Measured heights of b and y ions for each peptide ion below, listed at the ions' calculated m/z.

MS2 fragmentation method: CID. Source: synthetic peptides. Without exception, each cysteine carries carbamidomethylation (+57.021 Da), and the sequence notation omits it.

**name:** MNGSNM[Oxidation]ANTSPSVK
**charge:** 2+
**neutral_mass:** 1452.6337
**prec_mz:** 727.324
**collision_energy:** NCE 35
|mz|RA %|Ion|
|-----|-----|-----|
|246.091|9|b2|
|246.181|9|y2|
|303.112|3|b3|
|333.213|6|y3|
|390.144|3|b4|
|402.217|1|y8^2+|
|430.266|100|y4|
|475.734|1|y9^2+|
|504.187|4|b5|
|517.298|50|y5|
|532.756|6|y10^2+|
|576.272|5|y11^2+|
|604.782|25|y12^2+|
|618.346|36|y6|
|651.223|5|b6|
|661.804|16|y13^2+|
|722.260|1|b7|
|732.389|11|y7|
|803.426|43|y8|
|836.303|7|b8|
|937.350|8|b9|
|950.461|20|y9|
|1024.382|12|b10|
|1064.504|21|y10|
|1121.435|1|b11|
|1151.536|11|y11|
|1208.467|29|b12|
|1208.558|29|y12|
|1307.536|5|b13|
|1322.600|2|y13|
END

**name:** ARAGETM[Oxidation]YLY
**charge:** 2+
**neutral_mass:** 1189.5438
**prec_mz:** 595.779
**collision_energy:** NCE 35
|mz|RA %|Ion|
|-----|-----|-----|
|182.081|6|y1|
|228.146|2|b2|
|243.127|1|b5^2+|
|295.165|8|y2|
|299.183|1|b3|
|356.204|1|b4|
|367.169|1|b7^2+|
|448.700|18|b8^2+|
|458.229|4|y3|
|485.247|3|b5|
|505.242|100|b9^2+|
|560.261|1|y9^2+|
|586.294|24|b6|
|605.264|1|y4|
|706.312|2|y5|
|733.330|8|b7|
|835.354|1|y6|
|892.376|1|y7|
|896.393|23|b8|
|963.413|2|y8|
|1009.477|23|b9|
END

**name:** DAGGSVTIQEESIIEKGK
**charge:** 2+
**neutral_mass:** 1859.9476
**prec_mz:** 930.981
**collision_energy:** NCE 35
|mz|RA %|Ion|
|-----|-----|-----|
|301.114|5|b4|
|332.229|11|y3|
|388.146|9|b5|
|461.272|19|y4|
|487.215|10|b6|
|574.356|32|y5|
|588.262|15|b7|
|637.354|12|y11^2+|
|687.440|16|y6|
|687.877|22|y12^2+|
|701.346|17|b8|
|737.412|28|y13^2+|
|774.472|33|y7|
|780.928|19|y14^2+|
|809.438|26|y15^2+|
|829.405|17|b9|
|829.418|17|b16^2+|
|837.949|45|y16^2+|
|857.928|22|b17^2+|
|873.468|75|y17^2+|
|903.515|66|y8|
|958.448|4|b10|
|1032.557|51|y9|
|1087.490|7|b11|
|1160.616|88|y10|
|1174.522|8|b12|
|1273.700|57|y11|
|1287.606|9|b13|
|1374.747|100|y12|
|1400.690|12|b14|
|1473.816|15|y13|
|1529.733|9|b15|
|1617.869|2|y15|
|1657.828|3|b16|
|1674.891|1|y16|
|1714.849|6|b17|
END

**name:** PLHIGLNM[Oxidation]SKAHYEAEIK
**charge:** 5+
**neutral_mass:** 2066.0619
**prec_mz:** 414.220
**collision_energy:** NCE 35
|mz|RA %|Ion|
|-----|-----|-----|
|147.113|6|y1|
|174.605|3|b3^2+|
|195.123|1|y3^2+|
|211.144|2|b2|
|230.642|1|y4^2+|
|231.147|2|b4^2+|
|259.658|2|b5^2+|
|260.197|53|y2|
|295.163|1|y5^2+|
|297.152|1|y7^3+|
|316.200|1|b6^2+|
|348.203|22|b3|
|363.529|3|y9^3+|
|369.871|1|b10^3+|
|373.221|5|b7^2+|
|376.695|20|y6^2+|
|389.239|2|y3|
|392.540|3|y10^3+|
|393.550|3|b11^3+|
|439.236|36|b12^3+|
|441.552|5|y11^3+|
|445.224|1|y7^2+|
|446.739|6|b8^2+|
|460.277|22|y4|
|461.287|9|b4|
|479.566|9|y12^3+|
|480.743|6|y8^2+|
|490.255|4|b9^2+|
|493.591|30|b13^3+|
|517.261|13|y13^3+|
|518.309|5|b5|
|536.605|100|b14^3+|
|544.790|3|y9^2+|
|554.303|6|b10^2+|
|560.284|30|b15^3+|
|573.963|15|y15^3+|
|588.306|4|y10^2+|
|589.319|13|y5|
|603.298|36|b16^3+|
|619.649|1|y16^3+|
|631.393|4|b6|
|657.344|1|y17^3+|
|658.351|4|b12^2+|
|661.824|2|y11^2+|
|718.846|4|y12^2+|
|739.882|1|b13^2+|
|745.436|2|b7|
|752.383|3|y6|
|775.388|1|y13^2+|
|804.404|1|b14^2+|
|839.922|1|b15^2+|
|860.440|1|y15^2+|
|889.441|1|y7|
|892.471|1|b8|
|960.479|1|y8|
|960.985|1|b17^2+|
|979.503|1|b9|
|985.512|1|y17^2+|
|1175.605|1|y10|
|1178.635|1|b11|
END

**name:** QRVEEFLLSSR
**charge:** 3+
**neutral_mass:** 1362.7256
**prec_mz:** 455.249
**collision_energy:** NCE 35
|mz|RA %|Ion|
|-----|-----|-----|
|143.087|1|b2^2+|
|175.095|4|y3^2+|
|175.119|4|y1|
|231.637|13|y4^2+|
|257.143|1|b4^2+|
|262.151|12|y2|
|285.167|2|b2|
|288.179|13|y5^2+|
|321.664|4|b5^2+|
|349.183|76|y3|
|361.713|6|y6^2+|
|384.235|2|b3|
|395.198|30|b6^2+|
|426.235|5|y7^2+|
|462.267|100|y4|
|490.756|2|y8^2+|
|508.282|55|b8^2+|
|513.278|3|b4|
|540.290|1|y9^2+|
|551.798|10|b9^2+|
|575.351|18|y5|
|595.314|3|b10^2+|
|618.341|16|y10^2+|
|642.321|15|b5|
|722.420|2|y6|
|789.389|23|b6|
|851.462|1|y7|
|902.473|13|b7|
|980.505|1|y8|
|1015.557|1|b8|
END

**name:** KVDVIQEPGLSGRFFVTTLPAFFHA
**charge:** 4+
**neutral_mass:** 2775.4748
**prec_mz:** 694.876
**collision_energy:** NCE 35
|mz|RA %|Ion|
|-----|-----|-----|
|227.114|15|y2|
|228.171|4|b2|
|261.129|3|y4^2+|
|278.179|1|b5^2+|
|342.208|2|b6^2+|
|343.198|2|b3|
|345.174|34|y6^2+|
|374.182|10|y3|
|401.716|8|y7^2+|
|406.729|1|b7^2+|
|442.266|9|b4|
|452.240|3|y8^2+|
|455.256|6|b8^2+|
|460.593|2|b13^3+|
|483.766|7|b9^2+|
|509.616|6|b14^3+|
|518.614|7|y13^3+|
|521.251|19|y4|
|537.621|7|y14^3+|
|540.308|12|b10^2+|
|552.298|6|y10^2+|
|555.350|12|b5|
|558.638|12|b15^3+|
|566.631|15|y15^3+|
|583.824|10|b11^2+|
|591.661|37|b16^3+|
|592.288|25|y5|
|604.326|19|y16^3+|
|612.335|10|b12^2+|
|623.333|9|y17^3+|
|625.344|19|b17^3+|
|625.832|19|y11^2+|
|655.684|33|y18^3+|
|659.026|100|b18^3+|
|683.409|21|b6|
|689.341|24|y6|
|690.386|2|b13^2+|
|698.698|1|y19^3+|
|699.366|1|y12^2+|
|741.385|3|y20^3+|
|752.751|5|b21^3+|
|777.417|5|y13^2+|
|802.425|20|y7|
|805.928|12|y14^2+|
|812.451|16|b7|
|837.454|29|b15^2+|
|849.444|19|y15^2+|
|850.444|7|y23^3+|
|850.797|7|b23^3+|
|886.988|26|b16^2+|
|903.472|22|y8|
|905.986|8|y16^2+|
|909.504|5|b8|
|934.496|9|y17^2+|
|937.512|19|b17^2+|
|966.525|7|b9|
|983.023|8|y18^2+|
|988.036|74|b18^2+|
|1004.520|5|y9|
|1044.578|61|b19^2+|
|1047.544|3|y19^2+|
|1079.609|1|b10|
|1103.588|2|y10|
|1111.573|4|y20^2+|
|1128.623|8|b21^2+|
|1166.642|1|b11|
|1223.663|1|b12|
|1250.657|1|y11|
|1275.691|3|b23^2+|
END

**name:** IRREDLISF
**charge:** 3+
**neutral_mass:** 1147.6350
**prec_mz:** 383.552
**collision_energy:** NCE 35
|mz|RA %|Ion|
|-----|-----|-----|
|166.086|17|y1|
|253.118|10|y2|
|270.192|1|b2|
|278.172|1|b4^2+|
|335.685|1|b5^2+|
|366.202|1|y3|
|392.227|1|b6^2+|
|426.294|1|b3|
|440.232|1|y7^2+|
|448.769|45|b7^2+|
|479.286|1|y4|
|492.285|100|b8^2+|
|555.336|1|b4|
|594.313|1|y5|
|670.363|1|b5|
|783.447|1|b6|
END